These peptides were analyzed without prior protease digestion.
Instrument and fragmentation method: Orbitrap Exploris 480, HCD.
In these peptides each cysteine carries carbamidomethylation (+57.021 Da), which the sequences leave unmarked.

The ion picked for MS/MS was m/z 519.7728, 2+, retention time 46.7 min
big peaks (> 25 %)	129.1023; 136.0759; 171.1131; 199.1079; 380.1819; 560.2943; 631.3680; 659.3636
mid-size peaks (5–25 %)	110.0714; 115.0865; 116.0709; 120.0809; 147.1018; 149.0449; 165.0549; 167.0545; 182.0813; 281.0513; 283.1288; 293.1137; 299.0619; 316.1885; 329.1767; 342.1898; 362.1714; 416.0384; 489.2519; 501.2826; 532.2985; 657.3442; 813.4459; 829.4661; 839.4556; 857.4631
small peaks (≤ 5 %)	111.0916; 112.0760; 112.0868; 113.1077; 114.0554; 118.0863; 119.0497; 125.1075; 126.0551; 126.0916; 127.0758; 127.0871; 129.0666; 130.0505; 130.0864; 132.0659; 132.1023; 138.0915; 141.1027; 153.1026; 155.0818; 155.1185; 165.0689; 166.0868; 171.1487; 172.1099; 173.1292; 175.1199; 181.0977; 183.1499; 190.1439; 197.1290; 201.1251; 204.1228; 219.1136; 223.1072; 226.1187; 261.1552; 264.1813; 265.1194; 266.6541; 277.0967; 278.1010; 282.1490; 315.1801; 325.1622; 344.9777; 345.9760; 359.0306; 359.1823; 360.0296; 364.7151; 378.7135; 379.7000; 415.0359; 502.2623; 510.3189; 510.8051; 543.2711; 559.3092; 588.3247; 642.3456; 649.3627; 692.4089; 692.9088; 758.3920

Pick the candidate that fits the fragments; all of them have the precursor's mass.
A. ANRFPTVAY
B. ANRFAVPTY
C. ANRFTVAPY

Chosen: B (ANRFAVPTY).

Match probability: 99%
Fragment ions:
- b6, 659.3636
- a6, 631.3680
- b5, 560.2943
- Y immonium, 136.0759
- y3, 380.1819
- y1, 182.0813
- y2, 283.1288
- F immonium, 120.0809
- a8, 829.4661
- a5, 532.2985
- b8, 857.4631
- y3-H2O, 362.1714
- b8-H2O, 839.4556
- b3, 342.1898
- b4, 489.2519
- b5-NH3, 543.2711
- b7++, 378.7135
- b3-NH3, 325.1622
- y2-H2O, 265.1194
- R-NH3 immonium, 112.0868